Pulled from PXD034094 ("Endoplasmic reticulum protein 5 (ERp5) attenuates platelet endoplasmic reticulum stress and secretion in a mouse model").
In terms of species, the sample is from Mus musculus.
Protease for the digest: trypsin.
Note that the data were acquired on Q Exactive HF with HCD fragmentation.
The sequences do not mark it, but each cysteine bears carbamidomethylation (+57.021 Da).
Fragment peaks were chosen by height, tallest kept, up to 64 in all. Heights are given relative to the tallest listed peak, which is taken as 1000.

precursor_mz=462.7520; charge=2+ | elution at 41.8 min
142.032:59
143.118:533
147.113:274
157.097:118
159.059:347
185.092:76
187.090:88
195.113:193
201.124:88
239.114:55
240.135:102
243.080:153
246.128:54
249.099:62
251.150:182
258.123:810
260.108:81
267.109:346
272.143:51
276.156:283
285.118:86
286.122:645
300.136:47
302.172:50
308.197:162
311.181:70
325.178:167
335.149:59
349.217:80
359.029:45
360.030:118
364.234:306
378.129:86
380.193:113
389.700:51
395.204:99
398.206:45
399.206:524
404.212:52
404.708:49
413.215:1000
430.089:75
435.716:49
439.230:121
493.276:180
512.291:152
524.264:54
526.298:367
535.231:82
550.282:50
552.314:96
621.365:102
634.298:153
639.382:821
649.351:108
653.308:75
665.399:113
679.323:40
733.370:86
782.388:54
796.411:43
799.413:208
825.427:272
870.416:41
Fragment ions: 147.113 is y1 +K, 276.156 is y2 +E, 413.215 is y3 +H, 526.298 is y4 +L, 639.382 is y5 +L, 799.413 is y6 +C, 286.122 is b2 +[Delta:H(2)C(2)]-VC, 399.206 is b3 +L, 512.291 is b4 +L, 649.351 is b5 +H, 325.178 is b5²⁺, 389.700 is b6²⁺ +E, 395.204 is y3-H2O, 621.365 is y5-H2O, 782.388 is y6-NH3, 239.114 is int. HE-CO, 249.099 is int. HE-H2O, 251.150 is int. LH, 267.109 is int. HE, 364.234 is int. LLH, 380.193 is int. LHE, 493.276 is int. LLHE, 524.264 is int. CLLH
Ranking:
1. [Delta:H(2)C(2)]-VCLLHEK (confidence 90%)
PTMs: an acetaldehyde adduct on the N-terminus
Calculated monoisotopic mass: 923.4899 Da
Error: -0.5 ppm
Cleavages seen: 6 of 6
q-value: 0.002
Protein: Albumin (Alb, P07724)
Position in protein: 484-490
Precursor neutral mass: 923.489 Da
Order not fixed by the main ion series: none